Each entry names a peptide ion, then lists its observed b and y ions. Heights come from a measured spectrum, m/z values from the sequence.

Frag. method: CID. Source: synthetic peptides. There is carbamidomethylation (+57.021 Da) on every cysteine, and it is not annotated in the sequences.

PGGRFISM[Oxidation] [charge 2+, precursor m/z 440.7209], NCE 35
155.081	6	b2+
166.053	47	y1+
212.103	1	b3+
253.085	57	y2+
258.140	2	b5++
314.682	14	b6++
335.173	2	y5++
358.198	39	b7++
366.169	18	y3+
368.204	11	b4+
392.195	4	y7++
513.238	5	y4+
515.273	11	b5+
628.357	100	b6+
669.339	1	y5+
715.389	45	b7+
726.360	19	y6+
783.382	59	y7+

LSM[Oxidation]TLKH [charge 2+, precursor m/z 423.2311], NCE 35
156.077	100	y1+
201.123	12	b2+
284.172	5	y2+
323.173	32	y5++
345.696	20	b6++
348.159	5	b3+
366.689	47	y6++
397.256	20	y3+
449.206	10	b4+
498.303	24	y4+
562.291	25	b5+
645.339	20	y5+
690.385	5	b6+
732.371	10	y6+

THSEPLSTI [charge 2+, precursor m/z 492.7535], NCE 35
233.150	64	y2+
239.114	5	b2+
320.182	43	y3+
333.166	5	b6++
427.206	64	b8++
455.188	45	b4+
530.318	45	y5+
665.325	81	b6+
752.357	95	b7+
853.405	100	b8+

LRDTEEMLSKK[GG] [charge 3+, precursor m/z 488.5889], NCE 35
238.645	1	y3++
243.637	3	b4++
261.156	11	y1+
270.192	2	b2+
295.187	15	y4++
308.158	3	b5++
360.707	26	y5++
372.680	20	b6++
385.219	3	b3+
389.251	19	y2+
425.229	11	y6++
438.200	55	b7++
476.283	100	y3+
494.742	3	b8++
538.258	9	b9++
540.274	2	y8++
589.367	58	y4+
597.787	2	y9++
602.306	5	b10++
615.310	15	b5+
675.838	73	y10++
720.407	12	y5+
744.352	36	b6+
849.450	2	y6+
875.393	22	b7+
988.477	1	b8+
1075.509	1	b9+

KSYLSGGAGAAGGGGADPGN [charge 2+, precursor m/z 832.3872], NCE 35
287.135	34	y3+
402.162	8	y4+
492.282	8	b4+
530.221	2	y6+
579.314	6	b5+
587.242	4	y7+
636.335	3	b6+
644.263	5	y8+
689.323	11	b17++
693.357	3	b7+
701.285	17	y9+
737.850	1	b18++
764.394	14	b8+
766.360	16	b19++
772.322	15	y10+
821.415	3	b9+
843.359	2	y11+
892.452	19	b10+
900.381	11	y12+
963.489	28	b11+
971.418	3	y13+
1020.511	9	b12+
1028.439	3	y14+
1077.532	7	b13+
1085.461	9	y15+
1134.554	6	b14+
1172.493	12	y16+
1191.575	3	b15+
1262.612	20	b16+
1285.577	3	y17+
1377.639	100	b17+
1448.640	1	y18+

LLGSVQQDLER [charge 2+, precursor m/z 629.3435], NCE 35
227.175	13	b2+
284.197	4	b3+
304.162	8	y2+
371.229	5	b4+
394.698	3	y6++
417.246	13	y3+
444.233	6	y7++
470.297	11	b5+
487.749	2	y8++
516.259	38	y9++
532.273	21	y4+
572.801	30	y10++
598.356	8	b6+
660.331	32	y5+
726.414	6	b7+
788.390	76	y6+
841.441	7	b8+
887.458	23	y7+
954.525	4	b9+
974.490	14	y8+
1031.512	100	y9+
1083.568	5	b10+
1144.596	1	y10+

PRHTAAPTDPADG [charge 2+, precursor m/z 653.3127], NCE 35
359.156	62	y4+
391.220	3	b3+
474.183	14	y5+
522.765	8	b10++
526.736	2	y11++
558.283	30	b11++
563.305	17	b5+
575.231	49	y6+
604.786	22	y12++
615.797	61	b12++
634.342	58	b6+
672.284	20	y7+
731.395	3	b7+
743.321	6	y8+
814.358	3	y9+
915.405	3	y10+
947.469	100	b9+
1052.464	2	y11+

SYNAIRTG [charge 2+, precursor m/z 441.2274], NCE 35
177.087	8	y2+
223.640	68	y4++
251.103	34	b2+
316.180	8	y6++
333.188	28	y3+
353.188	4	b6++
365.146	12	b3+
397.711	6	y7++
403.711	9	b7++
436.183	2	b4+
446.272	30	y4+
517.309	31	y5+
549.267	9	b5+
631.352	100	y6+
705.368	17	b6+